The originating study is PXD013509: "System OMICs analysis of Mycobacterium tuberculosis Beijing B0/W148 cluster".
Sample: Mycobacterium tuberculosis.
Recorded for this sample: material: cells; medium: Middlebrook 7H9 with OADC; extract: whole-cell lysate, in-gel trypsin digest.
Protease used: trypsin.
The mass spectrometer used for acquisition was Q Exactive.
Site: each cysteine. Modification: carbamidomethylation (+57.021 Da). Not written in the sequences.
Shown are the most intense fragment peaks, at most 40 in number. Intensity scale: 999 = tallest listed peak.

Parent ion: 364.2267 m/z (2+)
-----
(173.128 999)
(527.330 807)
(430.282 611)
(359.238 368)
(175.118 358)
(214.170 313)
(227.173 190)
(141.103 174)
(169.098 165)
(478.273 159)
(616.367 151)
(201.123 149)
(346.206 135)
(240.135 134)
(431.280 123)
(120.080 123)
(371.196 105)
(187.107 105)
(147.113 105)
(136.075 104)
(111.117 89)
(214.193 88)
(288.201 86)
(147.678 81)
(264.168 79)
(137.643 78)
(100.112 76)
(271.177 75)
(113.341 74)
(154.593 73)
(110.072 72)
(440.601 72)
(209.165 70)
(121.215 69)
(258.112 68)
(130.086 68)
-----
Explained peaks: 173.128 a2, 527.330 y5, 430.282 y4, 359.238 y3, 175.118 y1, 141.103 PA-CO internal, 169.098 PA internal, 201.123 b2, 240.135 PAA internal, 288.201 y2, 264.168 y5^2+, 271.177 y2-NH3
Top hit: SLPAALR
Confidence: confident
Modified residues: none; Formula: C32H58N10O9; Calculated mass: 726.4388 Da; Intensity explained: 61%; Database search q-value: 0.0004; Taxon: Mycobacterium tuberculosis; Residues whose order the peaks leave open: S1-L2